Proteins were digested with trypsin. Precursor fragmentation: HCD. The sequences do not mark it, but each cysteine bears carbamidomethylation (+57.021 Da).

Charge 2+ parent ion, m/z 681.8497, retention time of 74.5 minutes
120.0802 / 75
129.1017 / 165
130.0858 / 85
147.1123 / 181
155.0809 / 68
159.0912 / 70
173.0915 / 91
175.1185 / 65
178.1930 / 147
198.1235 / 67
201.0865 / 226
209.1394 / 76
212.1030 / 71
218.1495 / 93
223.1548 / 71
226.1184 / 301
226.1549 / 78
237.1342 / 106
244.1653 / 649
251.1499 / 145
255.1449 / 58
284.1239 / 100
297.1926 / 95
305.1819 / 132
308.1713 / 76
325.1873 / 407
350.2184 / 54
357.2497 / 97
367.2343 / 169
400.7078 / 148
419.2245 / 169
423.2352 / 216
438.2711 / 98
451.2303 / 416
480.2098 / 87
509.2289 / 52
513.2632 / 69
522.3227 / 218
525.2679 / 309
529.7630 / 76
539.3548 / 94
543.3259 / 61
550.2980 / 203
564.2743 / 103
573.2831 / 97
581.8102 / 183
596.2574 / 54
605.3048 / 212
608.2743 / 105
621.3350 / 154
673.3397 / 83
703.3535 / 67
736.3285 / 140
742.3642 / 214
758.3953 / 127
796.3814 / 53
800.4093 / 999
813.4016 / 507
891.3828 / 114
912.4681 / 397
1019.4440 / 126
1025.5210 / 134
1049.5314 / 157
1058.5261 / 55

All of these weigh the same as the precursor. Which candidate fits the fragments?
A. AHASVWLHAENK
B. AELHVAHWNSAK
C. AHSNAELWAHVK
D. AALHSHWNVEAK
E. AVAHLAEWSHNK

B fits best. b and y ions matched: 1 for A, 19 for B, 1 for C, 3 for D and 1 for E.

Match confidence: secure
What each peak is:
- 129.1017: y1-H2O
- 130.0858: y1-NH3
- 147.1123: y1
- 159.0912: W immonium
- 173.0915: a2
- 201.0865: b2
- 209.1394: internal HV-CO
- 218.1495: y2
- 223.1548: internal LH-CO
- 237.1342: internal HV
- 251.1499: internal LH
- 305.1819: y3
- 308.1713: internal HVA
- 350.2184: internal LHV
- 419.2245: y4
- 423.2352: a4
- 451.2303: b4
- 509.2289: internal AHWN
- 525.2679: y9++
- 529.7630: b9++
- 550.2980: b5
- 564.2743: b10-H2O++
- 573.2831: b10++
- 581.8102: y10++
- 605.3048: y5
- 621.3350: b6
- 673.3397: precursor-NH3++
- 742.3642: y6
- 758.3953: b7
- 796.3814: y7-NH3
- 813.4016: y7
- 912.4681: y8
- 1049.5314: y9
- 1058.5261: b9